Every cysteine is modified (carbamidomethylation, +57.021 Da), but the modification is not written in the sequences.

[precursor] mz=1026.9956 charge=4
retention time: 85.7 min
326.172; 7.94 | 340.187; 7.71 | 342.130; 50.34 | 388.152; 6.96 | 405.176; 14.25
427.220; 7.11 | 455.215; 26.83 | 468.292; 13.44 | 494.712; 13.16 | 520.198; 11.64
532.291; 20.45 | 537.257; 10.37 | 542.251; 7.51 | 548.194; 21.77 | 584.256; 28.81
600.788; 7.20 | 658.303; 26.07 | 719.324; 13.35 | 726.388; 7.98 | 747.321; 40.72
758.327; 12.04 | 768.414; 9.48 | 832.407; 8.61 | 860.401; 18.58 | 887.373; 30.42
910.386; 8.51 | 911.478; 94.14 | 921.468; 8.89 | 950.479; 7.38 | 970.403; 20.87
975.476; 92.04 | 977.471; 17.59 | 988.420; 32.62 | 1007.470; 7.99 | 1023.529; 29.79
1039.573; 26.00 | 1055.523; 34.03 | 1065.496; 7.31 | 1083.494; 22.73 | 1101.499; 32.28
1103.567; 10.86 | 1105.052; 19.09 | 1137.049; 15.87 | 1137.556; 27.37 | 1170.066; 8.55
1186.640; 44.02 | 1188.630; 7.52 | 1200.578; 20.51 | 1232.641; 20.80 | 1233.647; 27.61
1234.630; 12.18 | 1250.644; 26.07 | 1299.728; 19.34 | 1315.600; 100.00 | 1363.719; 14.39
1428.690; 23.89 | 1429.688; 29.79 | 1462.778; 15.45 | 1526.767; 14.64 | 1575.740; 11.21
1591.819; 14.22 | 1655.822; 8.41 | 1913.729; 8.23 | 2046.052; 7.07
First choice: SYCHPIETLVDIFQEYPDEIEYIFKPSCVPLM[Oxidation]R, probability 99%
Theoretical neutral mass: 4103.9359 Da
Precursor mass error: +4.2 ppm
Bond coverage: 18 of 32
Taxon: Homo sapiens
Observed mass: 4103.953 Da
Order not fixed by the main ion series: S1-H4, P5-I6, Q14-E15, P17-I20, P26-V29, P30-R33
Ions assigned:
340.19 internal PIE
342.13 internal PDE
405.18 internal FQE
455.22 internal PDEI
468.29 y4-64
494.71 b8^2
520.20 a4
532.29 y4
542.25 b9-18^2
548.19 b4
584.26 internal PDEIE
600.79 b10^2
658.30 b11^2
747.32 internal PDEIEY
758.33 b6
860.40 y7-18
887.37 b7
911.48 y8-64
970.40 b8-18
975.48 y8
988.42 b8
1039.57 y9-64
1055.52 y17^2
1083.49 b9-18
1101.50 b9
1103.57 y9
1105.05 y18-64^2
1137.05 y18^2
1137.56 y18^2 M+1
1186.64 y10-64
1200.58 b10
1232.64 y10-18
1233.65 y10-18 M+1
1250.64 y10
1299.73 y11-64
1315.60 b11
1363.72 y11
1428.69 b12
1429.69 b12 M+1
1462.78 y12-64
1526.77 y12
1575.74 b13
1591.82 y13-64
1655.82 y13

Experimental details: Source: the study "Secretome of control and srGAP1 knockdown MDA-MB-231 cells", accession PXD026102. Organism: Homo sapiens. Peptides were produced with trypsin as the protease. Recorded on Q Exactive HF.